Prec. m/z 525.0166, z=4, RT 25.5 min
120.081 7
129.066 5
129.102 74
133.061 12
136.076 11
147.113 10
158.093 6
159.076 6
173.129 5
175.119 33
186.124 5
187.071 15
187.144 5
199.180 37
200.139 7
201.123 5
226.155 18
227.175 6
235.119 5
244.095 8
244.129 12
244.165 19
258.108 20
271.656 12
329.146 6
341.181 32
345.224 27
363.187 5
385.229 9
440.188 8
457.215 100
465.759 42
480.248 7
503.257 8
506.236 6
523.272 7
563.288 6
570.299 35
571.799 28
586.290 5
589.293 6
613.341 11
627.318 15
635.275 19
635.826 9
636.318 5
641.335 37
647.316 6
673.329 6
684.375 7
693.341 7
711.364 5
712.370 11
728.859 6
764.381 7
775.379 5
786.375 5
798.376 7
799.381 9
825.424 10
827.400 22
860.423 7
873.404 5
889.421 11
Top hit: RGQDIAADQPDKGREDVAR, probability 99%
Mods: none | Calculated monoisotopic mass: 2096.0359 Da | Precursor mass error: +0.7 ppm | Explained intensity: 57% | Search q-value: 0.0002 | Protein: Mitochondrial ribosomal protein MRP51 (ALT_4024, A0AAN5YWX1) | Order not shown by the fragments: R1-D4, K12-R14, E15-D16, V17-A18
Assigned peaks:
m/z 175.119: y_1
m/z 345.224: y_3
m/z 589.293: y_5
m/z 465.759: y_8^2
m/z 523.272: y_9^2
m/z 571.799: y_10^2
m/z 635.826: y_11^2
m/z 693.341: y_12^2
m/z 728.859: y_13^2
m/z 764.381: y_14^2
m/z 457.215: b_4
m/z 570.299: b_5
m/z 641.335: b_6
m/z 712.370: b_7
m/z 827.400: b_8
m/z 158.093: y_1-NH3
m/z 563.288: y_10-NH3^2
m/z 627.318: y_11-NH3^2
m/z 440.188: b_4-NH3
m/z 613.341: a_6
m/z 684.375: a_7
m/z 159.076: internal AD-CO
m/z 186.124: internal KG
m/z 187.071: internal AD
m/z 244.129: internal DK
m/z 258.108: internal AAD
m/z 341.181: internal PDK

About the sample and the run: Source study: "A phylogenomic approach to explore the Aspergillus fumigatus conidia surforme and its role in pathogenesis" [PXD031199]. Recorded for this sample: material: conidial surface peptides (trypsin shaving); medium: potato dextrose agar. For digestion, trypsin was used. Data were collected on Q Exactive HF.